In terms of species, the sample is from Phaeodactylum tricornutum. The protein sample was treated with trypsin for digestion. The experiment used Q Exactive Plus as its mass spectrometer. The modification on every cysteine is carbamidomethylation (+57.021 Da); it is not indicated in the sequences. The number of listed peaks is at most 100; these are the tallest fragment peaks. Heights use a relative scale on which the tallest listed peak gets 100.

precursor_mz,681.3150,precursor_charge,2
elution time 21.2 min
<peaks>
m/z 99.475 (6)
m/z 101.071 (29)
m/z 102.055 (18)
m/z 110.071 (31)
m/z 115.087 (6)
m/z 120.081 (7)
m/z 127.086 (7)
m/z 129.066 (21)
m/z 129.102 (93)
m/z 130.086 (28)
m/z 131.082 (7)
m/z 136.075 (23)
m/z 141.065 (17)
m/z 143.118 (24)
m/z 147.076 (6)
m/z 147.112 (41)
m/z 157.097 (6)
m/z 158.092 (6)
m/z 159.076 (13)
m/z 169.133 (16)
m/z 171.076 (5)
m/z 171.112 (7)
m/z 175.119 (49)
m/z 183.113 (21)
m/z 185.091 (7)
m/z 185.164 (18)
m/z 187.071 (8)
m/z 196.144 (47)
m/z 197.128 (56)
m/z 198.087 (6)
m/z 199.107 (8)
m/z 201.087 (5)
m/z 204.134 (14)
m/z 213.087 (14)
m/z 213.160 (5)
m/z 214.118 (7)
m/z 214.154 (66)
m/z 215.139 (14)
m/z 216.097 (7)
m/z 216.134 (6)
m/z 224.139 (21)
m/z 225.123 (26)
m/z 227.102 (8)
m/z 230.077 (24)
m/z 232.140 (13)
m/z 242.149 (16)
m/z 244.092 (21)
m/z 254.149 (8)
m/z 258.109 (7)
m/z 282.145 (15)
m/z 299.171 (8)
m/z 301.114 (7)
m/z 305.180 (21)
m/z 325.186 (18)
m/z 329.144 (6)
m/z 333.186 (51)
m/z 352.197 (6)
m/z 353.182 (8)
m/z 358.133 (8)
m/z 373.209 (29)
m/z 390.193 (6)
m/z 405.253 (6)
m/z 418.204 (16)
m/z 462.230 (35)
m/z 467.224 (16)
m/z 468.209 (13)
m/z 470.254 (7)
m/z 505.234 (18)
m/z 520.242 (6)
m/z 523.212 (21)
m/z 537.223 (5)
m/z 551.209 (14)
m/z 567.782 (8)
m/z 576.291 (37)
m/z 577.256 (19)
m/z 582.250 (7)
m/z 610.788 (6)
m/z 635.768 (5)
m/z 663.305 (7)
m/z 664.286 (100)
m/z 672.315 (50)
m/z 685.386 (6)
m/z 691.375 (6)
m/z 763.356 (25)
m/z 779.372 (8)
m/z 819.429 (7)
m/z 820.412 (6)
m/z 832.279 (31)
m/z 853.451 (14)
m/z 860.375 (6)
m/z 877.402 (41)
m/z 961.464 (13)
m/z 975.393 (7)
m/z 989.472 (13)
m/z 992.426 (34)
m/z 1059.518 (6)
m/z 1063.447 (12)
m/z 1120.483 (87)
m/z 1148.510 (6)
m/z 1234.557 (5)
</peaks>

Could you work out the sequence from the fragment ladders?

A neutral mass of 1360.615 Da follows from the precursor at m/z 681.3150 with charge 2+.

y ions, from the C-terminus, starting at water plus a proton (19.018):
y 333.186: +314.168 = a mass that would fit K + W
y 462.230: +129.044 = E
y 577.256: +115.026 = D
y 664.286: +87.030 = S
y 763.356: +99.070 = V
y 877.402: +114.046 = N
y 992.426: +115.024 = D
y 1120.483: +128.057 = a mass that would fit Q, or A + G
Delta mass, final y ion to intact peptide (MH+): 241.14 = a mass that would fit L/I + Q

Series: b; read from: N-terminus; start: a proton (1.007):
b2 242.149: +241.142 = a mass that would fit L/I + Q
b3 299.171: +57.022 = G

b 299.171 plus y 992.426 differs from the neutral mass plus two protons by 71.03 = A

From these steps alone: {241.142}GADNVSDE{314.168}.

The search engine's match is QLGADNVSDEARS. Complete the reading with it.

QL accounts for the 241.142 gap (calc. 241.143).
ARS accounts for the 314.168 gap (calc. 314.170).
Peptide mass: 1360.622 Da (calculated).

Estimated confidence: 0.90
Fragment ions:
- 333.186: y3 +ARS
- 462.230: y4 +E
- 577.256: y5 +D
- 664.286: y6 +S
- 763.356: y7 +V
- 877.402: y8 +N
- 992.426: y9 +D
- 1120.483: y11 +GA
- 242.149: b2 +QL
- 299.171: b3 +G
- 860.375: y8-NH3
- 975.393: y9-NH3
- 224.139: b2-H2O
- 225.123: b2-NH3
- 282.145: b3-NH3
- 352.197: b4-H2O
- 353.182: b4-NH3
- 467.224: b5-H2O
- 468.209: b5-NH3
- 582.250: b6-NH3
- 101.071: a1
- 214.154: a2
- 672.315: p-H2O 2+
- 244.092: int GAD
- 301.114: int ADN
- 329.144: int DNV
- 358.133: int GADN
- 102.055: E immonium